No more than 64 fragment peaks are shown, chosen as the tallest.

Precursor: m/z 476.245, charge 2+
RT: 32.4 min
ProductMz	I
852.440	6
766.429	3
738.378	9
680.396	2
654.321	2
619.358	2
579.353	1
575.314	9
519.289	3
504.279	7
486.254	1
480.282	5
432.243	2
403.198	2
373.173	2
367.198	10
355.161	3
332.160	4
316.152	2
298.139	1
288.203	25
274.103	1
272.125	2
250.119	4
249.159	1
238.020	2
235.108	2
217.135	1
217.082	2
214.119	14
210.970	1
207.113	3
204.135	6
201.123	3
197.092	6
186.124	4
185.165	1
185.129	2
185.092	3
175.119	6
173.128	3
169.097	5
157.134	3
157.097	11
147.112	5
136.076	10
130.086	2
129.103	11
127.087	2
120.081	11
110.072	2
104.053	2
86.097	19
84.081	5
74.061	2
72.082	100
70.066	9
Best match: VNYATDLR
Conf.: good, 90%
Mods: none | Elemental formula: C41H66N12O14 | Theoretical neutral mass: 950.4821 Da | Explained intensity: 59% | Bond coverage: 5 of 7 | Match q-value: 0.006 | Precursor neutral mass: 950.475 Da | Order not shown by the fragments: V1-N2, T5-D6
Peak assignments:
- immonium V, 72.082
- y2, 288.203
- immonium L/I, 86.097
- b2, 214.119
- immonium Y, 136.076
- y6, 738.378
- y5, 575.314
- y4, 504.279
- y1, 175.119
- b2-NH3, 197.092
- a2, 186.124
- internal YA-CO, 207.113
- immonium T, 74.061
- internal YA, 235.108
- internal TD, 217.082

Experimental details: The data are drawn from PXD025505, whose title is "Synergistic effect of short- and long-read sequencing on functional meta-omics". Proteins co-extracted from frozen feces (Qiagen AllPrep, APP buffer precipitation); 1 µg run into one SDS gel band, in-gel reduction, alkylation and trypsin digestion; nanoLC-MS/MS with a 120 min gradient on a Q Exactive HF, data-dependent top-10. Sample conditions: organism: human gut metagenome; material: feces; clinical group: healthy; extract: protein fraction from sequential DNA/RNA/protein extraction, in-gel tryptic digest. Digest: trypsin. Spectra were acquired on Q Exactive HF.